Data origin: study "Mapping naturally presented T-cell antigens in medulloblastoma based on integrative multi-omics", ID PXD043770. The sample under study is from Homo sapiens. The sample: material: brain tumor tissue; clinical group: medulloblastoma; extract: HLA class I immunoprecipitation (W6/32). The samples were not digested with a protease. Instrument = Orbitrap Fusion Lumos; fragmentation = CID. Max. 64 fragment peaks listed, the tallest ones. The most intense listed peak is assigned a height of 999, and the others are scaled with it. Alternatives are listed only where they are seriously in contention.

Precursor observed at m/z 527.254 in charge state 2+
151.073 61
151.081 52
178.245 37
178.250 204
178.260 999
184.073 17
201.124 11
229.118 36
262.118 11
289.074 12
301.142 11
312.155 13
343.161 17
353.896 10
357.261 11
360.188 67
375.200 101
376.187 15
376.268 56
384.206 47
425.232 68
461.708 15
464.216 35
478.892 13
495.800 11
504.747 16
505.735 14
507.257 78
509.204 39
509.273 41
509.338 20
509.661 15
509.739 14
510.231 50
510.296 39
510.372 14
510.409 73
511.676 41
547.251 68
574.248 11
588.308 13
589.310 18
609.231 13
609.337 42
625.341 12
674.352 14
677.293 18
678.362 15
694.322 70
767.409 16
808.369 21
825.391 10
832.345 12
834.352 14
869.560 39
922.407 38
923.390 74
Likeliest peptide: VEFGNFNNL (confident)
Theoretical neutral mass: 1052.4927 Da
Bond coverage: 6 of 8
From protein: Zinc finger protein 770 (ZNF770, Q6IQ21)
Species: Homo sapiens
Ions assigned:
y3	360.188
y4	507.257
y7	825.391
b2	229.118
b3	376.187
b5	547.251
b6	694.322
b7	808.369
b8	922.407
y3-NH3	343.161
b6-NH3	677.293
a2	201.124